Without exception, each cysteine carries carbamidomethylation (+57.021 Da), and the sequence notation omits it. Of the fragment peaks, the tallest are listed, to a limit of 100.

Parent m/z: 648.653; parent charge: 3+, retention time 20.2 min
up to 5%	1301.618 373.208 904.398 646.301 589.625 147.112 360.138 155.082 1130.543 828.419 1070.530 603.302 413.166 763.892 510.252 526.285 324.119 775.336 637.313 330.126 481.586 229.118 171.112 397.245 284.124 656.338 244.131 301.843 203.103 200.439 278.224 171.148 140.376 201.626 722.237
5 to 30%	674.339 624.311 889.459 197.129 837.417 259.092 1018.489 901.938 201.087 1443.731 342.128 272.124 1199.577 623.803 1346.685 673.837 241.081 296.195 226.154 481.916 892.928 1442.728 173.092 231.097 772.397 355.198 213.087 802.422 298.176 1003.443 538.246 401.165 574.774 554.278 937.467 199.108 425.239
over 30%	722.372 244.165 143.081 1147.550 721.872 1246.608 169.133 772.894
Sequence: AAEETPVVEESKATEEPK
Reliability: 0.99
Modifications: none; Theoretical neutral mass: 1942.9371 Da; Share of listed intensity explained: 67%; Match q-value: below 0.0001; Protein match: Uncharacterized protein (SMACR_03978, A0A8S9A0S3); Location: 594-611
Assigned peaks: 143.081 -> b2; 147.112 -> y1; 155.082 -> internal AT-H2O; 169.133 -> internal PV-CO; 171.112 -> internal TP-CO; 173.092 -> internal AT; 197.129 -> internal PV; 199.108 -> internal TP; 201.087 -> internal AE; 203.103 -> internal ET-CO; 213.087 -> internal ET-H2O; 226.154 -> y2-H2O; 229.118 -> internal VE; 231.097 -> internal ET; 241.081 -> internal EE-H2O; 244.131 -> a3; 244.165 -> y2; 259.092 -> internal EE; 272.124 -> b3; 296.195 -> internal PVV; 298.176 -> internal TPV; 342.128 -> internal EET-H2O; 355.198 -> y3-H2O; 360.138 -> internal EET; 373.208 -> y3; 397.245 -> internal TPVV; 401.165 -> b4; 425.239 -> internal PVVE; 554.278 -> internal PVVEE; 603.302 -> y5; 623.803 -> y11²⁺; 674.339 -> y6; 721.872 -> y13²⁺; 763.892 -> y14-NH3²⁺; 772.397 -> y14²⁺; 802.422 -> y7; 828.419 -> y15-NH3²⁺; 889.459 -> y8; 892.928 -> y16-NH3²⁺; 1018.489 -> y9; 1130.543 -> y10-NH3; 1147.550 -> y10; 1246.608 -> y11; 1442.728 -> b14; 1443.731 -> b14 isotope

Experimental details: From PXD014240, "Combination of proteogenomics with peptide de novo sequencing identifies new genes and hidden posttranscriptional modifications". Organism of origin: Sordaria macrospora. Sample conditions: strain: R19027 (wild type); genotype: wild type; genome: PRJNA391581; material: mycelium; time: 7 days; medium: BMM liquid medium; method: trypsin digestion, pH 8. Protease: trypsin.